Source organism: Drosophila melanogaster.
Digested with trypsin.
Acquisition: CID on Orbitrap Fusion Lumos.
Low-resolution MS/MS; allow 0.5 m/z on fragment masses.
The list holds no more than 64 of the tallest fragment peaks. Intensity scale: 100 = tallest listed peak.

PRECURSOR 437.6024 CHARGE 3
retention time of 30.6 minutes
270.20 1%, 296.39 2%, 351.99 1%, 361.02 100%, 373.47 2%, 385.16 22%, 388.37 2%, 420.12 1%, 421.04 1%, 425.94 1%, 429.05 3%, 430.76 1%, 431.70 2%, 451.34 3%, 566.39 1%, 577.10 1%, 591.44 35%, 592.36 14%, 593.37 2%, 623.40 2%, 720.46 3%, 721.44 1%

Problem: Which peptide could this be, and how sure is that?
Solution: SAK[TMTpro]PGDK[TMTpro], high, 99%

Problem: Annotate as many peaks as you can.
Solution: y4²⁺ (361.02), b3 (591.44), y5³⁺ (385.16), b3 iso1 (592.36), y4 (720.46), y1 (451.34), precursor-H2O³⁺ (431.70), b3²⁺ (296.39), b5²⁺ (373.47), y4 iso1 (721.44)

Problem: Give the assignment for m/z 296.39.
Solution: m/z 296.39 corresponds to b3²⁺, i.e. the first 3 residues (SAK), charge 2+.

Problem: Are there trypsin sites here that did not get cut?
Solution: Missed sites: 0.

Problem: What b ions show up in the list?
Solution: b3 and b5.